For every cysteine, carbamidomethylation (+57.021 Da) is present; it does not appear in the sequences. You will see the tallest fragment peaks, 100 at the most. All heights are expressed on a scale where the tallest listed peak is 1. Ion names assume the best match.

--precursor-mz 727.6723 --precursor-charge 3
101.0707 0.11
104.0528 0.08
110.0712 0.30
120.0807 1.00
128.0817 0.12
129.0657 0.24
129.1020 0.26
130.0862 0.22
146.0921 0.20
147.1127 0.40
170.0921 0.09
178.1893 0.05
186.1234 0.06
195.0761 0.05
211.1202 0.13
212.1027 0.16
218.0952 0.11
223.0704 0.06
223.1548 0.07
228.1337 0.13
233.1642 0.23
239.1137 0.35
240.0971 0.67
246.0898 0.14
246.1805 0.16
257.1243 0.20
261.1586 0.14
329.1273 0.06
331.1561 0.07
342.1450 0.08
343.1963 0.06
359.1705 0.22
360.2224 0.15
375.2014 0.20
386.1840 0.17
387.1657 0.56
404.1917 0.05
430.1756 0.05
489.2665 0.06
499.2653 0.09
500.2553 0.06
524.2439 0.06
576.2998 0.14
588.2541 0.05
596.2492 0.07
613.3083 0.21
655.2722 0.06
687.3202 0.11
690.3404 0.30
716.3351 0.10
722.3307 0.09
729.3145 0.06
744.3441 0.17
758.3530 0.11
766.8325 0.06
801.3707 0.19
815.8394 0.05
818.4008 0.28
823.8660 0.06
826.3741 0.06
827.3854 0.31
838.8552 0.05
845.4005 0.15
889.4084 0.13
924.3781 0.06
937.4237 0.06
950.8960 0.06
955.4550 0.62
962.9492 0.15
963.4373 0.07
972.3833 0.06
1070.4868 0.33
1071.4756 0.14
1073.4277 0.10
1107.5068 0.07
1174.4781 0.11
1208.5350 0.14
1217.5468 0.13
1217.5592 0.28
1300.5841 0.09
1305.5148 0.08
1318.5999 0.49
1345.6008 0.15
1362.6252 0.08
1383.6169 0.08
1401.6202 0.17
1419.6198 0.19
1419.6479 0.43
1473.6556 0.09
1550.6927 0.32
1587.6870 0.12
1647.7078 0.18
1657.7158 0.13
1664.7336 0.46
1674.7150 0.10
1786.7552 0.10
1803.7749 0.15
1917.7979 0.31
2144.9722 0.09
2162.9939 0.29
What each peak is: immonium F (120.0807), b2-NH3 (240.0971), y8 (955.4550), b3-NH3 (387.1657), y11 (1318.5999), y14 (1664.7336), y12 (1419.6479), y1 (147.1127), b2-H2O (239.1137), y9 (1070.4868), y13 (1550.6927), b16-H2O (1917.7979), immonium H (110.0712), y6 (690.3404), y7 (818.4008), y10 (1217.5592), y1-H2O (129.1020), FL-CO internal (233.1642), y1-NH3 (130.0862), b5-H2O (613.3083), FLN internal (375.2014), b2 (257.1243), y7-NH3 (801.3707), y14-NH3 (1647.7078), b6-H2O (744.3441), b3-H2O (386.1840), y2 (246.1805), b15-H2O (1803.7749), b11-H2O (1345.6008), b7-H2O (845.4005), y16++ (962.9492), y3 (360.2224), b10-H2O (1208.5350), FL internal (261.1586), y5 (576.2998), NM internal (246.0898), LN internal (228.1337), y15++ (889.4084), b13-H2O (1587.6870), NM-CO internal (218.0952), a1 (101.0707), b14-H2O (1674.7150), y11-H2O (1300.5841), b12-H2O (1473.6556), b4-H2O (499.2653), immonium M (104.0528), b4-NH3 (500.2553), y3-NH3 (343.1963), y4 (489.2665), y14-H2O++ (823.8660), b3 (404.1917)
Likeliest peptide: QQFLNMTTFDHQNSENVK
Confidence: high
Runners-up: none close
Chemical formula: C93H141N27O32S
Theoretical neutral mass: 2179.9957 Da
Precursor error: -0.3 ppm
Share of listed intensity explained: 70%
Bonds covered: 16 of 17
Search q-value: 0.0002
Measured neutral mass: 2179.995 Da

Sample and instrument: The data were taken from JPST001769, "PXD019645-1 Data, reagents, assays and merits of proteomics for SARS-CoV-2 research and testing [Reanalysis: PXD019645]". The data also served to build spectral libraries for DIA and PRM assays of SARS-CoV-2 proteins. The peptides result from digestion with trypsin. The instrument in this experiment was Orbitrap Fusion Lumos.